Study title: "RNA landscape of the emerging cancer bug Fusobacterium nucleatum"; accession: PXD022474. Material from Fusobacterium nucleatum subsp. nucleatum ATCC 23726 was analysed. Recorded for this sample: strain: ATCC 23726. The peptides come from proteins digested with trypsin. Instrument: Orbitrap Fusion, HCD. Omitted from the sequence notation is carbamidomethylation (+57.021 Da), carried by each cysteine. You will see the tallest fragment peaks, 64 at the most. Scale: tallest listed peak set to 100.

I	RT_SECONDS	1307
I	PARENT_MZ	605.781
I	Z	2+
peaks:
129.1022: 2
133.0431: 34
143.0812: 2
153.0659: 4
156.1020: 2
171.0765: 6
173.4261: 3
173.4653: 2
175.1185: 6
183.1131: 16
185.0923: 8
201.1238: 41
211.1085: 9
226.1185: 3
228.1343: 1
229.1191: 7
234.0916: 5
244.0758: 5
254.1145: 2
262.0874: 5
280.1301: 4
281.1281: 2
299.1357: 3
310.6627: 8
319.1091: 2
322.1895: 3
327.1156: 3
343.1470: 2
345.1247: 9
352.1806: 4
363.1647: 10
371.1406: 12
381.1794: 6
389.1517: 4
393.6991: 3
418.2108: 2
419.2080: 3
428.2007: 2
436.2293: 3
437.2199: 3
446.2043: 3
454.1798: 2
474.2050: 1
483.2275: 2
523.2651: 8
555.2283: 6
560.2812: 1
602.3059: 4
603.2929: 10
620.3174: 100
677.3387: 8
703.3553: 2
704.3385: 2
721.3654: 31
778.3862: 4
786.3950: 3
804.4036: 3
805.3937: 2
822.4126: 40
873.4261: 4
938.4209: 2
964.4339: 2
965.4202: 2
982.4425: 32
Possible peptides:
  EVCTTPSNFR 0.99
Modifications: only the fixed ones; Chemical formula: C50H79N15O18S; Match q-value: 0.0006; From protein: Carbamoyl phosphate synthase small chain (carA, D5RC88); Protein's organism: Fusobacterium nucleatum; Neutral mass: 1209.547 Da; Order not fixed by the main ion series: E1-V2
Marked peaks: 133.0431 C(cam) immonium, 175.1185 y(1), 185.0923 internal-PS, 201.1238 a(2), 211.1085 b(2)-H2O, 229.1191 b(2), 234.0916 internal-CT-CO, 244.0758 internal-CT-H2O, 262.0874 internal-CT, 281.1281 internal-PSN-H2O, 299.1357 internal-PSN, 310.6627 y(5)++, 322.1895 y(2), 352.1806 y(6)-H2O++, 371.1406 b(3)-H2O, 389.1517 b(3), 419.2080 y(3)-NH3, 436.2293 y(3), 446.2043 internal-PSNF, 523.2651 y(4), 602.3059 y(5)-H2O, 603.2929 y(5)-NH3, 620.3174 y(5), 703.3553 y(6)-H2O, 704.3385 y(6)-NH3, 721.3654 y(6), 804.4036 y(7)-H2O, 805.3937 y(7)-NH3, 822.4126 y(7), 964.4339 y(8)-H2O, 965.4202 y(8)-NH3, 982.4425 y(8)